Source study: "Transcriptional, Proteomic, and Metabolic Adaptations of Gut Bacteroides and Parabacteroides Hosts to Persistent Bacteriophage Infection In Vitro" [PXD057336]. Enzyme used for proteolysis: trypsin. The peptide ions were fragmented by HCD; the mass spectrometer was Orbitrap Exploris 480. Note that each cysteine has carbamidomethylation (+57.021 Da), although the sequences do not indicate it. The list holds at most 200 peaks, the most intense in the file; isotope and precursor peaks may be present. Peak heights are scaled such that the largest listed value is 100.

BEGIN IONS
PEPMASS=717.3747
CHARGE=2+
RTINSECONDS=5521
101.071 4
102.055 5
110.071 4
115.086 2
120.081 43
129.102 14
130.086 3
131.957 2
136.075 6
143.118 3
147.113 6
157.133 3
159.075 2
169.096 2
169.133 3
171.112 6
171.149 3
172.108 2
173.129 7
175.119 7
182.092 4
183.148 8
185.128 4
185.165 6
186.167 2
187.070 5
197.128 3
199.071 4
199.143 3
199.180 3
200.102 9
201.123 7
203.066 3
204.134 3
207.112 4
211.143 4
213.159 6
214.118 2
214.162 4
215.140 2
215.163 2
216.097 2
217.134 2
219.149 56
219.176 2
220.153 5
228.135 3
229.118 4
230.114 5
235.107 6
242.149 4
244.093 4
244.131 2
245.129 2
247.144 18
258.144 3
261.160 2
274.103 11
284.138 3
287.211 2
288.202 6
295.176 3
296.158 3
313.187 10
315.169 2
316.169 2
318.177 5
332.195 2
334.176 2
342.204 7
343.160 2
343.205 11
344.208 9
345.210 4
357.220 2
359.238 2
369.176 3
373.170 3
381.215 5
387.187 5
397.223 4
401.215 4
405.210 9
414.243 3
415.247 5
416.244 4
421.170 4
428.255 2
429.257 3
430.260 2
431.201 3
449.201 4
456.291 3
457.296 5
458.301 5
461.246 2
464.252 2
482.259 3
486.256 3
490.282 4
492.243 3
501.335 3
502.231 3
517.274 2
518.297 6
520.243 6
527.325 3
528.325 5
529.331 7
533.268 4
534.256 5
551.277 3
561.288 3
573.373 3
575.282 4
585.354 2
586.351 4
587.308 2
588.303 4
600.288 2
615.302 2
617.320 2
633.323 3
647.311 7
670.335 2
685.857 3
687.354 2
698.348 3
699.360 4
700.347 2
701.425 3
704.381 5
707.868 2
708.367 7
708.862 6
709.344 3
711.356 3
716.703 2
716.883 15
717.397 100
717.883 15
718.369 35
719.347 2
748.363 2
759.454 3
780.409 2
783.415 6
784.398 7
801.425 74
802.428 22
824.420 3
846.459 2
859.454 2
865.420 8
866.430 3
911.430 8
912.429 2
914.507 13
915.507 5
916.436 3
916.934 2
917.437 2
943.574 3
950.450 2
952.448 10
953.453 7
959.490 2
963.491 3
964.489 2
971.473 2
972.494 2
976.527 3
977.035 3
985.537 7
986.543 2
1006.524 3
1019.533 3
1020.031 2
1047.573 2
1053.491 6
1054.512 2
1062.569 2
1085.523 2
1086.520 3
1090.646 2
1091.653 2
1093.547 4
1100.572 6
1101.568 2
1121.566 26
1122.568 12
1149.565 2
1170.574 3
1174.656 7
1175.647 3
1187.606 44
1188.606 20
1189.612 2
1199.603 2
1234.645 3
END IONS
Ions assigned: 147.113 (y1) | 204.134 (y2) | 318.177 (y3) | 405.210 (y4) | 518.297 (y5) | 801.425 (y7) | 401.215 (y7²⁺) | 914.507 (y8) | 985.537 (y9) | 1100.572 (y10) | 1187.606 (y11) | 247.144 (b2) | 334.176 (b3) | 449.201 (b4) | 520.243 (b5) | 633.323 (b6) | 129.102 (y1-H2O) | 130.086 (y1-NH3) | 687.354 (y6-NH3) | 783.415 (y7-H2O) | 784.398 (y7-NH3) | 1170.574 (y11-NH3) | 502.231 (b5-H2O) | 219.149 (a2) | 492.243 (a5) | 708.367 (precursor-H2O²⁺) | 157.133 (int AL-CO) | 159.075 (int DA-CO) | 173.129 (int LS-CO) | 183.148 (int LP-CO) | 185.128 (int AL) | 187.070 (int DA) | 201.123 (int LS) | 203.066 (int SD) | 211.143 (int LP) | 274.103 (int SDA) | 284.138 (int PW) | 315.169 (int LSN) | 373.170 (int VSDA) | 387.187 (int SDAL) | 397.223 (int LPW) | 120.081 (imm. F) | 220.153 (a2+i) | 802.428 (y7+i) | 915.507 (y8+i) | 986.543 (y9+i) | 1101.568 (y10+i) | 1188.606 (y11+i) | 1189.612 (y11+2i)
Peptide candidates:
1) FVSDALPWLSNGK | secure
PTMs: none; Theoretical neutral mass: 1432.7351 Da; Precursor error: -0.2 ppm; Share of listed intensity explained: 40%; Cleavages seen: 10 of 12; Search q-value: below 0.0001; Precursor neutral mass: 1432.735 Da